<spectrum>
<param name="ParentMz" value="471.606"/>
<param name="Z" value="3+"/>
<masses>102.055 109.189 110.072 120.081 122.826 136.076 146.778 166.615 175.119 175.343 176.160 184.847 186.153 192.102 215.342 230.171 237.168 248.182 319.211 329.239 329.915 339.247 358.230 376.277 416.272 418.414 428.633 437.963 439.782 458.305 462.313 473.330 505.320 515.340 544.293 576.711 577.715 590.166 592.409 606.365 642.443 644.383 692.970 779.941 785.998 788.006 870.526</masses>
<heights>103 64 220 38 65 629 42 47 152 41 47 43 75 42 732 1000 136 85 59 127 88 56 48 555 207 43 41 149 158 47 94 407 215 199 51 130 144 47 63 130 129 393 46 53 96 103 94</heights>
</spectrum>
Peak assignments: E immonium 102.055, Y immonium 136.076, intact tag 230.171, b_1 329.239, y_1 376.277, b_2 416.272, y_2 505.320, b_3 515.340, y_3 606.365, b_4 644.383
Suggested sequence: (tmt)-VSVEYTEK(tmt), probability 0.99
Formula: C58[13C]8H107N11[15N]2O20
Theoretical neutral mass: 1411.7964 Da
Matched intensity: 47%
Backbone bonds with an ion: 7 of 7
Order not fixed by the main ion series: none

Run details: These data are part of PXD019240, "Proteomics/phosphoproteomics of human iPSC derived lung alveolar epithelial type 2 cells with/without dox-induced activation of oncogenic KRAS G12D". Sampled organism(s): Homo sapiens. Sample details: strain: iPSC line with NKX2-1 GFP and SFTPC tdTomato reporters; material: iPSC-derived alveolar epithelial type 2 cells; genotype: doxycycline-inducible KRAS G12D in AAVS1; extract: whole proteome; tmt mix: doxycycline vs vehicle. Proteolysis: trypsin. Data acquired on Q Exactive HF-X. Charge deconvolution was applied to those fragments whose charge was readable.